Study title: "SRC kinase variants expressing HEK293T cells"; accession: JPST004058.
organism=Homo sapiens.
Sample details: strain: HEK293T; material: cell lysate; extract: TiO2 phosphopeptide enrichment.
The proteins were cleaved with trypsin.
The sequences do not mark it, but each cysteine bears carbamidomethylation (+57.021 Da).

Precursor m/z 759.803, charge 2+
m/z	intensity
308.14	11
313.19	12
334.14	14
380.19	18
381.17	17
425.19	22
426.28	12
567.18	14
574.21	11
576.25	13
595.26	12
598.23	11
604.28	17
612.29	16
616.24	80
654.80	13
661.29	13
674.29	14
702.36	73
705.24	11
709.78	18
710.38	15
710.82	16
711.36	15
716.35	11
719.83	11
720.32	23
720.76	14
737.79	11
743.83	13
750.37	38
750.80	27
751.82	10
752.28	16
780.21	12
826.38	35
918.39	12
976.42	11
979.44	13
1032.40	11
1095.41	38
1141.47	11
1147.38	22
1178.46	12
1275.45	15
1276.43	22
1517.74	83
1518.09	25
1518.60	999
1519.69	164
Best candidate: TWHHY(ph)VY(ph)QPK (fairly confident, 90%)
Modified residues: phosphorylation on Y5 and phosphorylation on Y7
Intensity explained: 56%
From protein: Zinc finger protein 608 (ZNF608, Q9ULD9)
Measured neutral mass: 1517.591 Da
Fragment ions:
616.24  y8++
425.19  b3
1147.38  b7
1275.45  b8
598.23  y4-NH3
710.82  prec-H3PO4++
750.80  prec-H2O++
1518.60  prec